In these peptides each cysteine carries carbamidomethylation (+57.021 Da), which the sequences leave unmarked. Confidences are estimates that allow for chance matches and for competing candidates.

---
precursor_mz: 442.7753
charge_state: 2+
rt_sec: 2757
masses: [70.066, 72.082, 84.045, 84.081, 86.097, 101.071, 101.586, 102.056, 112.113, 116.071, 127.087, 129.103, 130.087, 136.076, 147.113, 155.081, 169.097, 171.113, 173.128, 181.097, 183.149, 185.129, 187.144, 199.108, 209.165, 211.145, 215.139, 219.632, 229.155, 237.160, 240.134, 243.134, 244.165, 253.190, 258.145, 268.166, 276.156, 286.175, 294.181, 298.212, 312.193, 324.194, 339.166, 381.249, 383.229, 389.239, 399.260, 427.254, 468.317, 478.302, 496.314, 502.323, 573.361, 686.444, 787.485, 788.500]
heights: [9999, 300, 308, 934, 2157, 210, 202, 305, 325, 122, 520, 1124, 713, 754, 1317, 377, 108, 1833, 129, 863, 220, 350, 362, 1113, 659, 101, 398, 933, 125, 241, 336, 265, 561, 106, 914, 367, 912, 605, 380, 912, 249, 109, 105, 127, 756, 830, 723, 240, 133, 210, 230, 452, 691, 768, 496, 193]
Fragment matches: 70.07: imm(P) | 86.10: imm(L/I) | 171.11: a2 | 147.11: y1 | 129.10: y1-H2O | 199.11: b2 | 84.08: imm(K-NH3) | 258.15: y2-H2O | 298.21: int LAL | 276.16: y2 | 181.10: b2-H2O | 389.24: y3 | 686.44: y6 | 383.23: b4 | 399.26: int TLAL | 130.09: y1-NH3 | 573.36: y5 | 286.18: int TLA | 787.49: y7 | 502.32: y4 | 215.14: int TL | 294.18: b3-H2O | 268.17: int TLA-H2O | 187.14: int TL-CO | 185.13: int LA | 84.05: imm(E-H2O) | 102.06: imm(E) | 243.13: int IE | 312.19: b3 | 427.25: int ALIE | 496.31: b5 | 478.30: b5-H2O | 468.32: a5
First choice: PTLALIEK
Confidence: secure, 99%
Alternatives: none
Molecular formula: C41H73N9O12 | Calculated mass: 883.5379 Da | Error: -2.1 ppm | Share of listed intensity explained: 82% | Cleavages seen: 7 of 7 | Neutral mass: 883.536 Da | Cleavage: one end was not made by the enzyme | Order taken from the database: none

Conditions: Organism of origin: Drosophila melanogaster. Conditions of this sample: material: flight muscle. For digestion, trypsin was used. Spectra from Q Exactive HF, fragmentation method HCD.